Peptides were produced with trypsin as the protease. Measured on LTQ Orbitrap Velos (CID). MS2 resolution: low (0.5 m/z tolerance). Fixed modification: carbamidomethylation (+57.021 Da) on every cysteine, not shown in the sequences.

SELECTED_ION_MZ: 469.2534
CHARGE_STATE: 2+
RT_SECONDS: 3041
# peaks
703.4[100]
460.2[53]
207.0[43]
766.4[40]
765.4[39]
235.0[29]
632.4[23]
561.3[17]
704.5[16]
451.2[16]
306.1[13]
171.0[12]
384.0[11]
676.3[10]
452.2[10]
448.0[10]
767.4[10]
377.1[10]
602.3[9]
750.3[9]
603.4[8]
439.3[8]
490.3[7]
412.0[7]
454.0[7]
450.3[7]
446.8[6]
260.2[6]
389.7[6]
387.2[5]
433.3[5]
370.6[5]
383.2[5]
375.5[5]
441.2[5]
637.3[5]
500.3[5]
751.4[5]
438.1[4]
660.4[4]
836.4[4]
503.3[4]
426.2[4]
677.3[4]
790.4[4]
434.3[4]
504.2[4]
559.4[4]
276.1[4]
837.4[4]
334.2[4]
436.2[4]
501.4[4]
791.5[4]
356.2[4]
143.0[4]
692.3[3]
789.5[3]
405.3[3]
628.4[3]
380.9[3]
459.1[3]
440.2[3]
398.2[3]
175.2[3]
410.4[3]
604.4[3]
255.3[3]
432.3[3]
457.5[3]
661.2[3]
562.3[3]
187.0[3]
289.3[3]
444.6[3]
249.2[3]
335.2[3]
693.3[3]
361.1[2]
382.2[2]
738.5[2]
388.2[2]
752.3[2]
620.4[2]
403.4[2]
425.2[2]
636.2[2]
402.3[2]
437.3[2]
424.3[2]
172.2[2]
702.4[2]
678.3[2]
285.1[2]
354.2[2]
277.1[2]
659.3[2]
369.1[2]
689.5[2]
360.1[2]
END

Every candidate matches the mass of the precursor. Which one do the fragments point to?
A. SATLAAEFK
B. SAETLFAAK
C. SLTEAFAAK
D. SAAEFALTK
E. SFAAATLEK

E fits best. b and y ions matched in the spectrum: 5 for A, 4 for B, 6 for C, 5 for D and 12 for E.

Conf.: fairly high, 90%
Alternative assignments: SFAAATELK (very low, 5%)
Fragment matches, assuming the first: a2 = 207.0, b2 = 235.0, y2 = 276.1, b3 = 306.1, b4 = 377.1, b5 = 448.0, precursor-H2O^2 = 460.2, y4 = 490.3, y5 = 561.3, y5 M+1 = 562.3, y6 = 632.4, y7 = 703.4, y7 M+1 = 704.5